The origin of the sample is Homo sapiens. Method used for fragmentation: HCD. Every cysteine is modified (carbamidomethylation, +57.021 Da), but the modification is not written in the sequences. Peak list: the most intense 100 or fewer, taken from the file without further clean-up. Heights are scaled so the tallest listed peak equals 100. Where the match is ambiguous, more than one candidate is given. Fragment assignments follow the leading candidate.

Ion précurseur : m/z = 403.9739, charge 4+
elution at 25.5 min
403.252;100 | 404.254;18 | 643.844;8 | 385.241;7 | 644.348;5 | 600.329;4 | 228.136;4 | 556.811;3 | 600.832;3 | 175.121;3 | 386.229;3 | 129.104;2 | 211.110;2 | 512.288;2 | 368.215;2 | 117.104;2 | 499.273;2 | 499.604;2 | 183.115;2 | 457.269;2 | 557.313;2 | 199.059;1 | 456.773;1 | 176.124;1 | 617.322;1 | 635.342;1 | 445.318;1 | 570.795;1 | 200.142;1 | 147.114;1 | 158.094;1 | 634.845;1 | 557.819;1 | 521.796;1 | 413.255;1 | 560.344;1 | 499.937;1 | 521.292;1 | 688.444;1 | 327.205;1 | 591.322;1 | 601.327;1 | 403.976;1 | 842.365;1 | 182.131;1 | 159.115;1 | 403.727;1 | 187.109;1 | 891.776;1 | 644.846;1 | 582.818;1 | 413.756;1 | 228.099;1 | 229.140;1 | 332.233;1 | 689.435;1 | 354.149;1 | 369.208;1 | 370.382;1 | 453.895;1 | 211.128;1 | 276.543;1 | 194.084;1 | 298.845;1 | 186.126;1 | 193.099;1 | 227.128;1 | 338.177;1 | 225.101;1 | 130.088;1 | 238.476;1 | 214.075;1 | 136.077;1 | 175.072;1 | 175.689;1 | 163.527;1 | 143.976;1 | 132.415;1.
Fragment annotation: 643.844: y12 2+, 644.348: y12 2+ isotope, 600.329: y11 2+, 228.136: b2, 556.811: y10 2+, 600.832: y11 2+ isotope, 129.104: y1-H2O, 211.110: b2-NH3, 512.288: y9-H2O 2+, 557.313: y10 2+ isotope, 456.773: y8 2+, 635.342: y12-H2O 2+ isotope, 445.318: y4, 200.142: a2, 147.114: y1, 634.845: y12-H2O 2+, 557.819: y10 2+ 2nd isotope, 521.796: y9 2+ isotope, 413.255: y7 2+, 560.344: y5, 521.292: y9 2+, 688.444: y6, 327.205: b3, 591.322: y11-H2O 2+, 403.976: precursor 4+, 159.115: int. VS-CO, 187.109: int. VS, 644.846: y12 2+ 2nd isotope, 413.756: y7 2+ isotope, 229.140: b2 isotope, 332.233: y3, 186.126: int. GK, 225.101: int. SH, 130.088: y1-NH3, 175.072: int. SS
Top candidate: VQVSSAESHKDLGKK
Estimated confidence: 0.99
Modified residues: none
Chemical formula: C68H117N21O24
Calculated mass: 1611.8580 Da
Error: +5.2 ppm
Share of listed intensity explained: 24%
Bond coverage: 12 of 14
Species: Homo sapiens
Neutral mass: 1611.866 Da
Order taken from the database: V1-Q2, G13-K14